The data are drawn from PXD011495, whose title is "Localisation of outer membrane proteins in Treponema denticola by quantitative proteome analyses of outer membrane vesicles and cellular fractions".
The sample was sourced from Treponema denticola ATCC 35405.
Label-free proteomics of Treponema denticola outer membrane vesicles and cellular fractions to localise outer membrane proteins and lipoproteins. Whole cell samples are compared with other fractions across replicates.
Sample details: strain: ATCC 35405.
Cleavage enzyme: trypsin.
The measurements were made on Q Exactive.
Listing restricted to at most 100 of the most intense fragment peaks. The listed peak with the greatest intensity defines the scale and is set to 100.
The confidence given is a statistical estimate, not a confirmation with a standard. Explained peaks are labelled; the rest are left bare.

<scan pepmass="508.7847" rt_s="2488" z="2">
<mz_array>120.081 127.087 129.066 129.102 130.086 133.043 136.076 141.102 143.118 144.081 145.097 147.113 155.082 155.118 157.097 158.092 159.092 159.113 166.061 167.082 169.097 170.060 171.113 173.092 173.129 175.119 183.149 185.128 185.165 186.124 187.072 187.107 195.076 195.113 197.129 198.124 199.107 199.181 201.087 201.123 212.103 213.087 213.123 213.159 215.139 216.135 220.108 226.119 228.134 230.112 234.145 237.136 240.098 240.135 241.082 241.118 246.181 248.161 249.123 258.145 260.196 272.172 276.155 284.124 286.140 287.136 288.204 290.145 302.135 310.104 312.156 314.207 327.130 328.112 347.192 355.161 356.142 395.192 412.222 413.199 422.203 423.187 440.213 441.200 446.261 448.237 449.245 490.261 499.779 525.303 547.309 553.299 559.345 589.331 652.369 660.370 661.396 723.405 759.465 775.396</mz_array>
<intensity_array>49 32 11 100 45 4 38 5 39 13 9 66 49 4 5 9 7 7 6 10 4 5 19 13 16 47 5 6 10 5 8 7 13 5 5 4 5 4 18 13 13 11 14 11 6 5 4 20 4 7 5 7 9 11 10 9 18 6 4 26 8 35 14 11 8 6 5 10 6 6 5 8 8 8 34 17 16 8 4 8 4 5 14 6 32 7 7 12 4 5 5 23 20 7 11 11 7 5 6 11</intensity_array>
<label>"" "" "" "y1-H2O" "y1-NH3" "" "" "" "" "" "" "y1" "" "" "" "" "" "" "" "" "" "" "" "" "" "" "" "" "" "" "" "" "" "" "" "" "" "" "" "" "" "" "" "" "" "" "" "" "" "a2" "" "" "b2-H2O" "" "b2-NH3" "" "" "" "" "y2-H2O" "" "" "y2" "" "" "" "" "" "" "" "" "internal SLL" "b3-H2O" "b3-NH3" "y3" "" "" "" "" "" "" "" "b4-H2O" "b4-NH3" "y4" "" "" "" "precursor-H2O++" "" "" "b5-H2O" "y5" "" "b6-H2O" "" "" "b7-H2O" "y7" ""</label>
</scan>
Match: QESLLVAEK (high, 99%)
Monoisotopic mass: 1015.5550 Da | Bond coverage: 6 of 8 | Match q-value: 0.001 | Protein match: Glycosyl transferase, WecB/TagA/CpsF family (TDE_1876, Q73LI6) | Location: 113-121 | Species: Treponema denticola | Stretches of unproven order: Q1-E2, S3-L4